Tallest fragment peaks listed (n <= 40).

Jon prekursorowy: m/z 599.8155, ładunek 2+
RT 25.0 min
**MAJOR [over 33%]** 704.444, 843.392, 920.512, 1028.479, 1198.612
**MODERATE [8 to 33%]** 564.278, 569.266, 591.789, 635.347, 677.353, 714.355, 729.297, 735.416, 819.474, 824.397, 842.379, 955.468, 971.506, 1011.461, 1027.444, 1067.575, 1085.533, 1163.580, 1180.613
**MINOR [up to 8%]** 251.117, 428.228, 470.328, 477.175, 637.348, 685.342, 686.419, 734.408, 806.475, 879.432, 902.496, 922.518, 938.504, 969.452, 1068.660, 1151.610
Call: MFTDPHLLPK (confidence 0.99)
Mods: none
Theoretical neutral mass: 1197.6216 Da
Precursor error: -4.3 ppm
Matched intensity: 51%
From protein: AMP-dependent synthetase/ligase domain-containing protein (PDIGIT_LOCUS10253, A0A9W4XQP1)
Protein's organism: Periconia digitata
Neutral mass: 1197.616 Da
Order not fixed by the main ion series: P5-H6, P9-K10
Labelled peaks:
470.328  y4
704.444  y6
819.474  y7
920.512  y8
1067.575  y9
729.297  b6
842.379  b7
955.468  b8
902.496  y8-H2O
477.175  b4-H2O
251.117  a2
1198.612  parent

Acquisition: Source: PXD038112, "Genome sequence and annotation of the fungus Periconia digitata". Source organism: Periconia digitata. Experimental condition: strain: Y3 (CNCM I-4278); material: mycelium. The digestion used trypsin. Instrument used: timsTOF Pro.